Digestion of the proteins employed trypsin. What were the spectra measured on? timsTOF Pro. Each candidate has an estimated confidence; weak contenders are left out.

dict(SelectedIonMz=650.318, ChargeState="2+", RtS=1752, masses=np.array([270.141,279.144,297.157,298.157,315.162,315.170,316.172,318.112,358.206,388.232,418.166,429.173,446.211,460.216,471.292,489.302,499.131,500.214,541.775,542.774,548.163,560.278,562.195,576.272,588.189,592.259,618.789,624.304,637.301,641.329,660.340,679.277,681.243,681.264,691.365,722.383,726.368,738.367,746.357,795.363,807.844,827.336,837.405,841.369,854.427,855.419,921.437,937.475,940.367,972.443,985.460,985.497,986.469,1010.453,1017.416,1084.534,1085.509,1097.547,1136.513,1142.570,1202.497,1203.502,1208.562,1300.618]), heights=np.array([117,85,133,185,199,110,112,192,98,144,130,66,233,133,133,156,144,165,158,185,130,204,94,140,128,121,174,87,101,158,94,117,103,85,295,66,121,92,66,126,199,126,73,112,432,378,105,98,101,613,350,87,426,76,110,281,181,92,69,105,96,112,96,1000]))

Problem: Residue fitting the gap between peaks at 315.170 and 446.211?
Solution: The gap equals 131.041 and corresponds to methionine (M), which has a residue mass of 131.040.

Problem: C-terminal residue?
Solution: Lysine [K].

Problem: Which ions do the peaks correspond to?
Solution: 297.157 is b3-H2O, 315.170 is b3, 429.173 is b4-NH3, 446.211 is b4, 471.292 is y4-H2O, 489.302 is y4, 542.774 is y9++, 679.277 is b6-NH3, 691.365 is y6, 837.405 is y7-NH3, 854.427 is y7, 985.460 is y8, 986.469 is y8 iso1, 1084.534 is y9, 1136.513 is b10-NH3

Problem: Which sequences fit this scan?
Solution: NTVMYSDQTIK (99%)

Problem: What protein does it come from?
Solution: CarboxypepD_reg-like domain-containing protein (SAMN05444388_101132, A0A1M5FW68), residues 141 to 151.

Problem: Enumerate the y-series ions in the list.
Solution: y4, y6, y7, y8 and y9.

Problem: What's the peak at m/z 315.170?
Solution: The ion b3 accounts for m/z 315.170: the first 3 residues (NTV), charge 1+.